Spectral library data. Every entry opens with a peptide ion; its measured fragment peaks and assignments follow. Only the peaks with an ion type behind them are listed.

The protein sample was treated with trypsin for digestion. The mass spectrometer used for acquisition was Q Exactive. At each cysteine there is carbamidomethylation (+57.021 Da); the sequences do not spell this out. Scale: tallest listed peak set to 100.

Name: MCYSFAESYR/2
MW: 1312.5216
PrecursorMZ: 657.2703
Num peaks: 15
104.051 70 immonium M
120.081 29 immonium F
133.044 6 immonium C(cam)
136.076 53 immonium Y
175.119 22 y1
191.118 6 internal FA-CO
219.112 8 internal FA
264.084 13 a2
292.079 37 b2
321.159 7 y2-NH3
425.213 16 y3
625.294 16 y5
772.362 22 y6
859.399 94 y7
1022.455 100 y8
Certainty: 99%